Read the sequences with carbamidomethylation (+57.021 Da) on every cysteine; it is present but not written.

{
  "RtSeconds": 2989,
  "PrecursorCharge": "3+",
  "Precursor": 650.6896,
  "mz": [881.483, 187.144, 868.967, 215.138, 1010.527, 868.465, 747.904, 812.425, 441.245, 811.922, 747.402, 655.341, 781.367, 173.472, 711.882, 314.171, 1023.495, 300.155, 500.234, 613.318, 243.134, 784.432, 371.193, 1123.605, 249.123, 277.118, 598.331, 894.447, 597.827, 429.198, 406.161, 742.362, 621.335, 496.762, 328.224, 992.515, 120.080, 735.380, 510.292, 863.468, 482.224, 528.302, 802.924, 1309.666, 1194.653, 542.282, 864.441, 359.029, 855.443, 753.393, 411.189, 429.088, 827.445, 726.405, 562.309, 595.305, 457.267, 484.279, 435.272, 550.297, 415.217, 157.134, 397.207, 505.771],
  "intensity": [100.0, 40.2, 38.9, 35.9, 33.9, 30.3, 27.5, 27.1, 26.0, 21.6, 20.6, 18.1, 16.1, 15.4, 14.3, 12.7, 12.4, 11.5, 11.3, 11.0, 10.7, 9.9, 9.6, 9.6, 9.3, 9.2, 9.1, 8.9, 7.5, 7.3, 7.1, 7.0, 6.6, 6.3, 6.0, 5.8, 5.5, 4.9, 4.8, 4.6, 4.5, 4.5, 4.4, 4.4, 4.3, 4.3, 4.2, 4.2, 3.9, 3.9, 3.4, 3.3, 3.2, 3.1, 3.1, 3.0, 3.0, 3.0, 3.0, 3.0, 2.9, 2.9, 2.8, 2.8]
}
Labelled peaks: y7+ = 784.432; y8+ +P = 881.483; y8++ = 441.245; y9+ +E = 1010.527; y9++ = 505.771; y10+ +I = 1123.605; y10++ = 562.309; y11+ +A = 1194.653; y11++ = 597.827; y12+ +D = 1309.666; y12++ = 655.341; y13++ +I = 711.882; y14++ +A = 747.402; y15++ +E = 811.922; y16++ +L = 868.465; b2+ +TL = 215.138; b3+ +L = 328.224; b4+ +E = 457.267; b5+ +A = 528.302; b8+ +IDA = 827.445; y5-H2O+ = 598.331; y8-H2O+ = 863.468; y9-H2O+ = 992.515; y9-H2O++ = 496.762; y15-H2O++ = 802.924; b5-H2O+ = 510.292; a2+ = 187.144; int. LE = 243.134; int. AID = 300.155; int. LEA = 314.171; int. AIDA = 371.193; int. EAID = 429.198; y14++ M+1 = 747.904; y15++ M+1 = 812.425; y16++ M+1 = 868.967
Candidates:
  TLLEAIDAIEPPARPTDK: confident
Mods: none
Calculated monoisotopic mass: 1949.0470 Da
Bonds covered: 10 of 17
Precursor neutral mass: 1949.047 Da

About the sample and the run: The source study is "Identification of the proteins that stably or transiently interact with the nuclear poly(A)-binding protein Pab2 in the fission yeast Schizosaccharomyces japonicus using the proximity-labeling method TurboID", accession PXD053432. The specimen is from Schizosaccharomyces japonicus. Sample conditions: material: vegetative cells; genotype: Pab2-TurboID fusion; treatment: bait: Pab2-TurboID proximity labeling; extract: streptavidin enrichment of biotinylated proteins. For digestion, trypsin was used. Setup: Orbitrap Fusion, HCD.